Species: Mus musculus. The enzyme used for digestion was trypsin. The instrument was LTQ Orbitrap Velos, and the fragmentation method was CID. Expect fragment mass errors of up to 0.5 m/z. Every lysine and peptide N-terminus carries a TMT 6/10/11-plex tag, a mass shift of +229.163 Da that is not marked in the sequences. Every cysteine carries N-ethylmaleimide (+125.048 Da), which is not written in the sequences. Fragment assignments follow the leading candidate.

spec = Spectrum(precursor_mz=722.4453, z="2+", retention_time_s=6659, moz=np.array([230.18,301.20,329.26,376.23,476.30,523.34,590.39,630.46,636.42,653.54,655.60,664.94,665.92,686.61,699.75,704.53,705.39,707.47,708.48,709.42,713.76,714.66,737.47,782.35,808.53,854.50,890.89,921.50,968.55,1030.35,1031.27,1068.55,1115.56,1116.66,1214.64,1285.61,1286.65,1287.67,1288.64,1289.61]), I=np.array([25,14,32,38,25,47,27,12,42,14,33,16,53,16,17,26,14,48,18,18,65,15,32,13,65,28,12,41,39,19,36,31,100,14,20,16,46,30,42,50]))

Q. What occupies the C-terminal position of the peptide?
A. Lysine [K].

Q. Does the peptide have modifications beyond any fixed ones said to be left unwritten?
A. None to report.

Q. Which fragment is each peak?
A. y1 at 376.23; y2 at 523.34; y3 at 636.42; y4 at 707.47; y5 at 854.50; y6 at 968.55; y7 at 1115.56; b1 at 329.26; b2 at 476.30; b3 at 590.39; b4 at 737.47; b5 at 808.53; b6 at 921.50; b7 at 1068.55; a1 at 301.20; a4 at 709.42; parent-18^2 at 713.76; y4 13C at 708.48; y7 13C at 1116.66

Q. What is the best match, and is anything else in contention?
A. {"VFNFALFK": "confident"}